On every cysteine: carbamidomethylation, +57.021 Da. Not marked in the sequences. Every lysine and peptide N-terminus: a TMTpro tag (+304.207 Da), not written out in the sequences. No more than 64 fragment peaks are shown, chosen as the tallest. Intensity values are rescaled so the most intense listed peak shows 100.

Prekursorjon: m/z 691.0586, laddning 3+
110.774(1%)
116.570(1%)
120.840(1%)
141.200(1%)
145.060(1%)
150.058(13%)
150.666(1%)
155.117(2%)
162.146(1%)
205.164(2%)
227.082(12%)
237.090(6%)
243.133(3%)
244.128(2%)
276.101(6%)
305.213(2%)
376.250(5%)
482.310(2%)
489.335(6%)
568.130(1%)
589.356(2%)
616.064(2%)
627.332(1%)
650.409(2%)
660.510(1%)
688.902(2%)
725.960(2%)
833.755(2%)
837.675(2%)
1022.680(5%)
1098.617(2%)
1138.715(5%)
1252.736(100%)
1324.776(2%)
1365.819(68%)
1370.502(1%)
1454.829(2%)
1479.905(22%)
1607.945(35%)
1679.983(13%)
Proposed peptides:
1) AITKDDILEAVGAM(+15.99) (prob. 99%)
Mods: oxidation on M14
Elemental formula: C78[13C]14H157N17[15N]4O29S
Matched intensity: 70%
Bonds covered: 7 of 13
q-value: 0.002
Stretches of unproven order: T3-K4, L8-E9, A10-G12, A13-M14
Interpreted peaks: y2 at 237.09 | int LE at 243.13 | y3-H2O at 276.10 | whole tag at 305.21 | b1 at 376.25 | b2 at 489.34 | b4 at 1022.68 | b6 at 1252.74 | b7 at 1365.82 | b9 at 1607.95

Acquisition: Protease for the digest: trypsin. Note that the instrument was Orbitrap Exploris 480. Processing: isotope clusters collapsed and converted to charge 1; other peaks left as measured.